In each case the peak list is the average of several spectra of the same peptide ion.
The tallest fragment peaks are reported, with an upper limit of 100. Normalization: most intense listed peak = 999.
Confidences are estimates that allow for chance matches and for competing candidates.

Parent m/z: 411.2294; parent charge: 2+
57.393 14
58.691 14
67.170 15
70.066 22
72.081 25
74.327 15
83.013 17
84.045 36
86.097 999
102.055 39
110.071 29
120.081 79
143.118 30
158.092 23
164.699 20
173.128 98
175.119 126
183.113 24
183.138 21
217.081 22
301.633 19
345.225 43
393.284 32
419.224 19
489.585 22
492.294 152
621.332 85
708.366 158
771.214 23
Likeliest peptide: LSEFLGR [99%]
PTMs: none | Formula: C37H60N10O11 | Monoisotopic mass: 820.4443 Da | Cleavages seen: 5 of 6 | Residues the ladder does not order: L5-G6
Ion assignments: y1+ at 175.119, y3+ at 345.225, y4+ at 492.294, y5+ at 621.332, y6+ at 708.366, y1-NH3+ at 158.092, b2-H2O+ at 183.113, a2+ at 173.128, internal SE at 217.081, immonium E-H2O at 84.045, immonium L/I at 86.097, immonium E at 102.055, immonium F at 120.081

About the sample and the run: Sample: Mus musculus. These are HCD spectra.